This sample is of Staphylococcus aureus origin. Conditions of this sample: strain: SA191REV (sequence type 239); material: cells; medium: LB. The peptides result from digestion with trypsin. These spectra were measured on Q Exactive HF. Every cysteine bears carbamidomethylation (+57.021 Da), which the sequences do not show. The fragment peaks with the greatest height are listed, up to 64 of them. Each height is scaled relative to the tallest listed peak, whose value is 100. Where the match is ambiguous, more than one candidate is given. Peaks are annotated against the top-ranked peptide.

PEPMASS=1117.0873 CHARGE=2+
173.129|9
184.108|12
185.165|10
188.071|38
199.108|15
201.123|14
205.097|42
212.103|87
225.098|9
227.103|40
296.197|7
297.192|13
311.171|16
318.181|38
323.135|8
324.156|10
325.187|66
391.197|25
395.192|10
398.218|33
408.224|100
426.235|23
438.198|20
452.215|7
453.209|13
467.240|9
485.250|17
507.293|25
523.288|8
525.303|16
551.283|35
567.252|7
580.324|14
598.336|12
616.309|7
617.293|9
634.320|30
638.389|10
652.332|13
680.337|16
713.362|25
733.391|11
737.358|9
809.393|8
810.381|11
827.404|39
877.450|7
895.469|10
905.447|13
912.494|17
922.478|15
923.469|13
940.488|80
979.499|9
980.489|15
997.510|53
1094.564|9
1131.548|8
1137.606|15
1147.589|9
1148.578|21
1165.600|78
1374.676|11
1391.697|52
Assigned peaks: 212.10 int. PN; 940.49 b8; 1165.60 b11; 325.19 int. PNL; 997.51 b9; 1391.70 b13; 205.10 y1; 227.10 int. PE; 827.40 b7; 318.18 y2; 551.28 int. PEPNL; 398.22 b3; 713.36 b6; 426.24 int. PNLT; 1148.58 b11-NH3; 438.20 int. PEPN; 912.49 a8; 485.25 b4; 525.30 int. PNLTV; 980.49 b9-NH3; 922.48 b8-H2O; 1137.61 a11; 199.11 int. PE-CO; 201.12 int. SL; 580.32 b5-H2O; 453.21 int. HSLD; 923.47 b8-NH3; 652.33 int. PEPNLT; 184.11 int. PN-CO; 598.34 b5; 1374.68 b13-NH3; 810.38 b7-NH3; 395.19 int. PAPE; 324.16 int. PEP; 638.39 int. PNLTVL; 1094.56 b10; 979.50 b9-H2O; 173.13 int. SL-CO; 1147.59 b11-H2O; 225.10 int. HS; 467.24 b4-H2O; 809.39 b7-H2O
Putative peptide: FLHSLDNLGPAPEPNLTVLW
Probability: 99%
Lower-ranked matches: none close
Theoretical neutral mass: 2232.1579 Da
Mass error: +1.0 ppm
Explained intensity: 73%
From protein: Formate acetyltransferase (pflB, Q99WZ7)
Species: Staphylococcus aureus
Neutral mass: 2232.160 Da
Cleavage: one end was not made by the enzyme